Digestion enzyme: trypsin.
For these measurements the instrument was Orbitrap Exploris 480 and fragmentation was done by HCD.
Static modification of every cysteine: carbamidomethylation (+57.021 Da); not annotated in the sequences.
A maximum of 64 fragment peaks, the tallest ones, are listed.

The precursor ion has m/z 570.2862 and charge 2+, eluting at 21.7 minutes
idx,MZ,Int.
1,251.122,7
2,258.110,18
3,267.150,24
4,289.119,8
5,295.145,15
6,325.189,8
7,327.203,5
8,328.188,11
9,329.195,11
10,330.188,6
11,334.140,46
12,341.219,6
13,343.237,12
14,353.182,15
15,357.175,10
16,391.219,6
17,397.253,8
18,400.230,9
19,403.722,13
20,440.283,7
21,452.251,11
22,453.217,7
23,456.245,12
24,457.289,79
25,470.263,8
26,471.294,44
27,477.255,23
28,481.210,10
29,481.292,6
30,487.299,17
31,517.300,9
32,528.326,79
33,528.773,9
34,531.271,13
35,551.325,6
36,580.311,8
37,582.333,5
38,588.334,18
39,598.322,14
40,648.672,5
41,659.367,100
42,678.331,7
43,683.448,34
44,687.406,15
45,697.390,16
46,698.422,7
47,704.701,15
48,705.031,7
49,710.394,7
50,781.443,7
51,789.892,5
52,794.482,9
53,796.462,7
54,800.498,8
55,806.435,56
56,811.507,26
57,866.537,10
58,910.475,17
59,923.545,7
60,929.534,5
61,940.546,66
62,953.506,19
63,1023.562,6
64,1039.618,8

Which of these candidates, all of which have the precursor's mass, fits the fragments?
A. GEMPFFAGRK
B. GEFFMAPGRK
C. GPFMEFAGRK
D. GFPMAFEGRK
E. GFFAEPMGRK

Answer: B (GEFFMAPGRK). Counting the matched b and y ions gives 2 for A, 10 for B, 0 for C, 0 for D and 1 for E.

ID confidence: 0.99
Identified fragments: 330.188 = y_6++, 334.140 = b_3, 403.722 = y_7++, 453.217 = a_4, 457.289 = y_4, 477.255 = y_8++, 481.210 = b_4, 528.326 = y_5, 659.367 = y_6, 806.435 = y_7, 953.506 = y_8